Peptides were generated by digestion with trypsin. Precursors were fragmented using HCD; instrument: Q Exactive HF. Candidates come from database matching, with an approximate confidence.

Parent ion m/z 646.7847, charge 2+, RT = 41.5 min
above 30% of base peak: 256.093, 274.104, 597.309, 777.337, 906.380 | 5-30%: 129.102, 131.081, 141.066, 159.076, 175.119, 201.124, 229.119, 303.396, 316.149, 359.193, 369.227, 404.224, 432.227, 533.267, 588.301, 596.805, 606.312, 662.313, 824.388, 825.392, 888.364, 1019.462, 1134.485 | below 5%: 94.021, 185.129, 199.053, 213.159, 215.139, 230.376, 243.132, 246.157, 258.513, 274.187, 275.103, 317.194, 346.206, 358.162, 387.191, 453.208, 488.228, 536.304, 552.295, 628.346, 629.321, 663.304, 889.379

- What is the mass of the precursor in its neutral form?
  Applying (m/z − 1.00728) × 2 yields 1291.555 Da.

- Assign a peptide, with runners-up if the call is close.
  ASDLEDEESAAR (near certain, 99%)

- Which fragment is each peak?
  y8 = 906.380; y7 = 777.337; b3 = 274.104; b3-H2O = 256.093; y9 = 1019.462; y4 = 404.224; y6 = 662.313; y1 = 175.119; y5 = 533.267; int DL-CO = 201.124; y8-H2O = 888.364; y10 = 1134.485; a4 = 359.193; b2 = 159.076; b2-H2O = 141.066; a2 = 131.081; int DL = 229.119; int SDL = 316.149; y3 = 317.194; int DLE = 358.162; y2 = 246.157; int LE = 243.132; b4 = 387.191; int LE-CO = 215.139

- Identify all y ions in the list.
  y1, y2, y3, y4, y5, y6, y7, y8, y9 and y10.

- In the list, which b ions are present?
  b2, b3 and b4.

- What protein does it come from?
  Zinc finger CCCH domain-containing protein 18 (ZC3H18, Q86VM9), residues 45 to 56.